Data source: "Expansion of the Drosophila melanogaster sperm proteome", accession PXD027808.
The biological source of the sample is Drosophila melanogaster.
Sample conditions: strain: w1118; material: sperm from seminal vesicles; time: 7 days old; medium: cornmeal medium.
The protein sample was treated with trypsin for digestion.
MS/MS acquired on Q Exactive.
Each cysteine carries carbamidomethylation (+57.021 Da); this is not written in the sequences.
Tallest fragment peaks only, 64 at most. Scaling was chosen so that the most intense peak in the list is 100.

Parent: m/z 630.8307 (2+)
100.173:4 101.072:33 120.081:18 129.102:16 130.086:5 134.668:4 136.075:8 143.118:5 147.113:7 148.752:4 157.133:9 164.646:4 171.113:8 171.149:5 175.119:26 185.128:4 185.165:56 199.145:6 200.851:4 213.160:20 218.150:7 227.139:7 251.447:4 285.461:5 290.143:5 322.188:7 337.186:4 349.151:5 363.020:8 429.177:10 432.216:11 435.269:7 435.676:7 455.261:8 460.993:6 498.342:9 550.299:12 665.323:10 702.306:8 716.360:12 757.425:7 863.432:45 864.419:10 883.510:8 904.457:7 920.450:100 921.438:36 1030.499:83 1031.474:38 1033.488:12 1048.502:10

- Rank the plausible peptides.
  IVQGPTDDIFR, firm

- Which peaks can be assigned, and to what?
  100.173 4 unassigned
101.072 33 Q immonium
120.081 18 F immonium
129.102 16 unassigned
130.086 5 unassigned
134.668 4 unassigned
136.075 8 unassigned
143.118 5 unassigned
147.113 7 unassigned
148.752 4 unassigned
157.133 9 unassigned
164.646 4 unassigned
171.113 8 unassigned
171.149 5 unassigned
175.119 26 y(1)
185.128 4 unassigned
185.165 56 a(2)
199.145 6 unassigned
200.851 4 unassigned
213.160 20 b(2)
218.150 7 unassigned
227.139 7 unassigned
251.447 4 unassigned
285.461 5 unassigned
290.143 5 unassigned
322.188 7 y(2)
337.186 4 unassigned
349.151 5 unassigned
363.020 8 unassigned
429.177 10 unassigned
432.216 11 y(7)^2
435.269 7 y(3)
435.676 7 unassigned
455.261 8 unassigned
460.993 6 unassigned
498.342 9 unassigned
550.299 12 y(4)
665.323 10 y(5)
702.306 8 unassigned
716.360 12 unassigned
757.425 7 unassigned
863.432 45 y(7)
864.419 10 unassigned
883.510 8 unassigned
904.457 7 unassigned
920.450 100 y(8)
921.438 36 unassigned
1030.499 83 y(9)-H2O
1031.474 38 y(9)-NH3
1033.488 12 unassigned
1048.502 10 y(9)